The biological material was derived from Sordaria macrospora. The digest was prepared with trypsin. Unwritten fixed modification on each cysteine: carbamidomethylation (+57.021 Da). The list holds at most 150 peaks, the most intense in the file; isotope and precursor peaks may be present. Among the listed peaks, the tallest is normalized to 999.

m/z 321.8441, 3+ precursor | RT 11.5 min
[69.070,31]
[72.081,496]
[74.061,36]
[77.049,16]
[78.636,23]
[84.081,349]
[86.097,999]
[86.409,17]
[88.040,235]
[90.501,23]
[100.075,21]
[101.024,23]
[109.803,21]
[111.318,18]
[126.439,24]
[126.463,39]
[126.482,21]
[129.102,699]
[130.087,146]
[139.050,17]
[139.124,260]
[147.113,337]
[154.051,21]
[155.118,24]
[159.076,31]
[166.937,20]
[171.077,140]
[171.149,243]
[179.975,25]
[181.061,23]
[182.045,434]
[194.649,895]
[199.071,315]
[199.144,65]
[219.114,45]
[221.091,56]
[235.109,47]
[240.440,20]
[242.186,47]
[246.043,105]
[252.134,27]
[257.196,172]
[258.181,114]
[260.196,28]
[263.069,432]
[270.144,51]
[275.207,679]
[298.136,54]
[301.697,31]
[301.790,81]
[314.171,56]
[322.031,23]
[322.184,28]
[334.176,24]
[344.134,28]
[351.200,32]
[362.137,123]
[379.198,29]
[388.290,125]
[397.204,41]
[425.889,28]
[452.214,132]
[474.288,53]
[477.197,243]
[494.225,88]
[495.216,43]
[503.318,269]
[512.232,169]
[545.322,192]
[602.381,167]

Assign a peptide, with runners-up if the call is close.
DM(ox)VVDIKK
Probability correct: 99%
Alternatives: -

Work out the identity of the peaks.
147.113 y1, 74.061 y1++, 275.207 y2, 388.290 y3, 194.649 y3++, 503.318 y4, 602.381 y5, 301.697 y5++, 263.069 b2, 362.137 b3, 129.102 y1-H2O, 130.087 y1-NH3, 257.196 y2-H2O, 258.181 y2-NH3, 199.071 b2-CH4SO, 512.232 b5-CH4SO, 88.040 a1, 171.149 VV-CO internal, 199.144 VV internal, 242.186 IK internal, 314.171 VVD internal, 72.081 immonium V, 84.081 immonium K-NH3, 86.097 immonium L/I

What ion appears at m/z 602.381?
The peak at m/z 602.381 is assigned to y5, which represents the last 5 residues (VDIKK), charge 1+.

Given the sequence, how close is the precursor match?
The theoretical value, m/z 321.8442, yields a relative error of -0.2 ppm.

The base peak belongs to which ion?
The ion immonium L/I gives the peak at m/z 86.097; it corresponds to the immonium ion of leucine or isoleucine.